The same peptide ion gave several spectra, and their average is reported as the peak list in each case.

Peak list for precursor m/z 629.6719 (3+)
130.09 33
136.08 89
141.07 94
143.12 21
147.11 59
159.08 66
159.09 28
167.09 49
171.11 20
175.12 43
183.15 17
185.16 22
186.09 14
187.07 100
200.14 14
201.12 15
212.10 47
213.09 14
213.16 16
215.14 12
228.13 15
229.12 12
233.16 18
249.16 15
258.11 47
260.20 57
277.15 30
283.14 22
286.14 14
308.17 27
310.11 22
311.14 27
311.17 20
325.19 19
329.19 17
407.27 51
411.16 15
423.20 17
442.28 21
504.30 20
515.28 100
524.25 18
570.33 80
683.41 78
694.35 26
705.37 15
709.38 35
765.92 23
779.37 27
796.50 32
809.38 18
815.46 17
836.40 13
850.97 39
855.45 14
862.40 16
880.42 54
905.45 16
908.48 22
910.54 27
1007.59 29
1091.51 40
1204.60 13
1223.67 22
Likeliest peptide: ADAVLH[+57.0215]DTPNILYFIK (95%)
Modifications: carbamidomethylation on H6
Elemental formula: C88H135N21O25
Matched intensity: 71%
Protein: Glutamine-binding periplasmic protein (glnH, P0AEQ3)
Protein positions: 173-188
Organism: Escherichia coli
Order not fixed by the main ion series: none
Matched peaks: 130.09 is y1-NH3, 136.08 is Imm-Y, 143.12 is internal AV-CO, 147.11 is y1, 159.08 is a2, 171.11 is internal AV, 185.16 is internal VL-CO, 187.07 is b2, 200.14 is internal NI-CO, 212.10 is internal PN, 213.16 is internal VL, 228.13 is internal NI, 258.11 is b3, 260.20 is y2, 277.15 is y4-NH3 2+, 283.14 is internal YF-CO, 286.14 is internal DAV, 308.17 is internal LH[+57.0215], 310.11 is internal H[+57.0215]D, 311.14 is internal YF, 325.19 is internal PNI, 407.27 is y3, 411.16 is internal H[+57.0215]DT, 423.20 is internal LH[+57.0215]D, 504.30 is y8 2+, 524.25 is internal LH[+57.0215]DT, 570.33 is y4, 683.41 is y5, 709.38 is y11 2+, 765.92 is y12 2+, 779.37 is b7, 796.50 is y6, 815.46 is y13 2+, 850.97 is y14 2+, 862.40 is b8-H2O, 880.42 is b8, 908.48 is y15 2+, 910.54 is y7, 1007.59 is y8, 1091.51 is b10, 1204.60 is b11, 1223.67 is y10

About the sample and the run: The sample under study is from Escherichia coli. Fragmentation was done with HCD.